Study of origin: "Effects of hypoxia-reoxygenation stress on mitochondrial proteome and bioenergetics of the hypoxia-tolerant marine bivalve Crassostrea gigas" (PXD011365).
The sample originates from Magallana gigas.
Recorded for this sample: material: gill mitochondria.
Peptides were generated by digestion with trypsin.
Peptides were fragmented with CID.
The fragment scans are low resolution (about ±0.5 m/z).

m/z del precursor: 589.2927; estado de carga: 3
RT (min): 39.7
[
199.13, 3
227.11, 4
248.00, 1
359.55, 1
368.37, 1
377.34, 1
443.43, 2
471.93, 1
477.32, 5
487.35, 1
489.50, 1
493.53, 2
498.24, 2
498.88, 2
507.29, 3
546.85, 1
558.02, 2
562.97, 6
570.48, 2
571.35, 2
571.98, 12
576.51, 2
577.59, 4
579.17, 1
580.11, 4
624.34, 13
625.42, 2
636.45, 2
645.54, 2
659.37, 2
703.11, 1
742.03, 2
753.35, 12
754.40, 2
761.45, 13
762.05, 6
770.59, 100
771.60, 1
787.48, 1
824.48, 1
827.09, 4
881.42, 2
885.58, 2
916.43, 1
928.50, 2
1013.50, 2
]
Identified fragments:
y4	477.32
y5	624.34
y6	753.35
y8	881.42
y15++	770.59
y16++	827.09
b2	227.11
b11	1013.50
b11++	507.29
b12++	571.98
b13++	645.54
y15-H2O++	761.45
b11-H2O++	498.24
b12-H2O++	562.97
a2	199.13
y5 M+1	625.42
y6 M+1	754.40
Candidates:
1) LIGDKGSVDGAEFDNTK (0.99)
Elemental formula: C75H120N20O29; Error: +1.8 ppm; Share of listed intensity explained: 78%; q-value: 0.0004; Measured neutral mass: 1764.856 Da; Order not fixed by the main ion series: G3-D9, G10-A11, D14-K17